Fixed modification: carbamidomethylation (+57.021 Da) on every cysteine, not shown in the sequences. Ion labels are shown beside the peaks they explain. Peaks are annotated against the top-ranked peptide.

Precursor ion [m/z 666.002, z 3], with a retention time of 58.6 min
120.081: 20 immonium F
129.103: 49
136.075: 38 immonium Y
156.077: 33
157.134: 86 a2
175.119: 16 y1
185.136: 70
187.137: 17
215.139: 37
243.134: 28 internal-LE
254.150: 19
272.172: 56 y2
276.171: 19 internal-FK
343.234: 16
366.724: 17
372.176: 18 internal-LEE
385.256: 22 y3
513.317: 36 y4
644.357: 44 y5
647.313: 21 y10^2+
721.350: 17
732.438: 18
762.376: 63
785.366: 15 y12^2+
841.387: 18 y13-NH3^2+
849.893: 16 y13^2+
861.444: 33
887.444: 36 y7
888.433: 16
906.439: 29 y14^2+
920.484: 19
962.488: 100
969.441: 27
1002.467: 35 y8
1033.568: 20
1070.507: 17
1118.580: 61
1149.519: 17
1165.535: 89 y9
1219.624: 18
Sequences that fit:
1. ALLEEFKYDNEMQIPR: 99%
PTMs: none | Cleavages seen: 12 of 15 | From protein: Large ribosomal subunit protein uL5 (rplE, Q57CS0) | Position in protein: 21-36 | Taxon: Brucella abortus | Order not shown by the fragments: A1-L2, E5-F6, N10-E11
Probable second peptide in the scan: ITGVTVGCWLAR (2+), giving 215.139 [b2]; 762.376 [y6]; 861.444 [y7]; 962.488 [y8]; 1118.580 [y10]; 1219.624 [y11]

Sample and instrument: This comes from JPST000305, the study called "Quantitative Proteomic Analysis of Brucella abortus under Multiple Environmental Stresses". Biological source: Brucella abortus. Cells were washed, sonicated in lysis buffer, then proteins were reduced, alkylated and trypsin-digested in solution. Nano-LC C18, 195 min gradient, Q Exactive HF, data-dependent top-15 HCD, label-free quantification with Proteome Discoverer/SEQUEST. Sample conditions: strain: 104-M; material: cells. Digestion protease: trypsin.